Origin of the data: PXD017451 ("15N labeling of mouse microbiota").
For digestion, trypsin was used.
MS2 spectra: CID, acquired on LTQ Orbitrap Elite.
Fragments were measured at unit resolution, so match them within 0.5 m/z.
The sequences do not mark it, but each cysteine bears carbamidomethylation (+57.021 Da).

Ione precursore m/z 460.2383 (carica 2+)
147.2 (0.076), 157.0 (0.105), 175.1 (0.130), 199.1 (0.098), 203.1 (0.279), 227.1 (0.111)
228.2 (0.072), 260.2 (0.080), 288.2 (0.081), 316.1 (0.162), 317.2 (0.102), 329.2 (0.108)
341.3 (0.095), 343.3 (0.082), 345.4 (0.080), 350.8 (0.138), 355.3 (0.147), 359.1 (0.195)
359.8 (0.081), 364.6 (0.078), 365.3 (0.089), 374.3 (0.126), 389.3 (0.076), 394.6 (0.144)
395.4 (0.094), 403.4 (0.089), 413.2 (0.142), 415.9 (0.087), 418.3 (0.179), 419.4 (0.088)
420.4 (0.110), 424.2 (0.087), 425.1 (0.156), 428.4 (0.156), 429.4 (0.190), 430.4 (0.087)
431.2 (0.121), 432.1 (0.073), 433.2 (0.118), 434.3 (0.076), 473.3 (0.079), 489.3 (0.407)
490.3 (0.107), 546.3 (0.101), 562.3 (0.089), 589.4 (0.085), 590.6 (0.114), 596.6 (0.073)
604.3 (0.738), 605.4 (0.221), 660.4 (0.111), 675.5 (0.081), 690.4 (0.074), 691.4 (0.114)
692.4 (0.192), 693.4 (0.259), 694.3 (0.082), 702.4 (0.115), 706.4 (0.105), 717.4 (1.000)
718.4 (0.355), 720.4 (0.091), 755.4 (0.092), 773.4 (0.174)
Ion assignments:
y(7)+: 717.4
y(6)+: 604.3
y(5)+: 489.3
y(7)+ isotope: 718.4
b(2)+: 203.1
y(6)+ isotope: 605.4
y(4)+: 418.3
b(8)+: 773.4
b(3)+: 316.1
b(4)-H2O+: 413.2
a(2)+: 175.1
b(4)+: 431.2
y(5)+ isotope: 490.3
b(8)-H2O+: 755.4
a(3)+: 288.2
y(2)+: 260.2
y(1)+: 147.2
Suggested sequence: SDLDASAIK (very high)
Modifications: none; Theoretical neutral mass: 918.4658 Da; Precursor error: -4.1 ppm; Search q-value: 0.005; Precursor neutral mass: 918.462 Da; Peptide ends: one end was not made by the enzyme; Residues whose order the peaks leave open: S1-D2, S6-A7